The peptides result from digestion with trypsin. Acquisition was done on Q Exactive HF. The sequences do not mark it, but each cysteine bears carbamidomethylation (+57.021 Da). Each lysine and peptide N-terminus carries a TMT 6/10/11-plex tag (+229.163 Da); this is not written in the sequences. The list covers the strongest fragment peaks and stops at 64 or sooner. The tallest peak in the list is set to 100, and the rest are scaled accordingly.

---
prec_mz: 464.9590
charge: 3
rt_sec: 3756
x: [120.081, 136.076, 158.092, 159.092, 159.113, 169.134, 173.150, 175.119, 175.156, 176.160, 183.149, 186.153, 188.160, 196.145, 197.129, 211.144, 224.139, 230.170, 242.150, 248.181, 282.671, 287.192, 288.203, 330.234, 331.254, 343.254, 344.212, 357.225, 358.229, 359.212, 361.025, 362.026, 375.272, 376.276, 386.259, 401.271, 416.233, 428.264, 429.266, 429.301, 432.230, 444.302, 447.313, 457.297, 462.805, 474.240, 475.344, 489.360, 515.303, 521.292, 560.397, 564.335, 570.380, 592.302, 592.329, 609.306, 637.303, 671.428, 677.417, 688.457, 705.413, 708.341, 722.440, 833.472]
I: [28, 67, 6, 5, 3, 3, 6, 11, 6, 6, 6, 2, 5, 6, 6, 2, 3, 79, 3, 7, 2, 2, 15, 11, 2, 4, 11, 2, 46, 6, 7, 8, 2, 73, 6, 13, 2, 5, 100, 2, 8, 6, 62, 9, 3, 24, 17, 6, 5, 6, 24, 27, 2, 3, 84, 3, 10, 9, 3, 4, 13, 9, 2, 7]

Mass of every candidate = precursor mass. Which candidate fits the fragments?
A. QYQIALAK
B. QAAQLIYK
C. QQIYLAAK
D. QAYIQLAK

QAYIQLAK, listed as D. Matches among the b and y ions: 6 for A, 3 for B, 3 for C and 10 for D.

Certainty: almost certain
Annotated peaks: 429.266 = b2+; 592.329 = b3+; 230.170 = whole tag; 376.276 = y1+; 136.076 = Imm-Y; 447.313 = y2+; 358.229 = b1+; 564.335 = a3+; 560.397 = y3+; 401.271 = y5++; 705.413 = b4+; 330.234 = a1+; 671.428 = y4-NH3+; 833.472 = b5+; 688.457 = y4+; 242.150 = IQ internal; 677.417 = a4+; 429.301 = y2-H2O+